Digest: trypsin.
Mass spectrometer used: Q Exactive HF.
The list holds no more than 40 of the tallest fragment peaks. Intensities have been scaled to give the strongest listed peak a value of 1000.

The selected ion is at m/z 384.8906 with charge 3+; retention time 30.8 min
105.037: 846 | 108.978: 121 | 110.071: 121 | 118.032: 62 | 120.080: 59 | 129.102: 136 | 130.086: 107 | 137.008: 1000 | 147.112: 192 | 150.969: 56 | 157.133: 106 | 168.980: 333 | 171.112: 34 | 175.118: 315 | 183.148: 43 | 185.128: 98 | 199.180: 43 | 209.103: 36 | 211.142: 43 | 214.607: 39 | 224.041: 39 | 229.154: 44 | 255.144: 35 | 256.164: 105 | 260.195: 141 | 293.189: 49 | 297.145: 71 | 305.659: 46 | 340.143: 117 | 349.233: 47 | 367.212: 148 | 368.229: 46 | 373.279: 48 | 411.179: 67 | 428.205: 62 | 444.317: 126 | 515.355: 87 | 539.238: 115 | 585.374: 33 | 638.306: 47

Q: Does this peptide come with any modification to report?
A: No reportable modification.

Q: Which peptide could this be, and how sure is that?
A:
* AMHAQVAALLK | 0.99

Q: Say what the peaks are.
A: 147.112 = y(1), 260.195 = y(2), 373.279 = y(3), 444.317 = y(4), 515.355 = y(5), 340.143 = b(3), 411.179 = b(4), 539.238 = b(5), 638.306 = b(6), 129.102 = y(1)-H2O, 130.086 = y(1)-NH3, 256.164 = int(AAL), 110.071 = immonium H

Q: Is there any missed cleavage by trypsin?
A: There are none.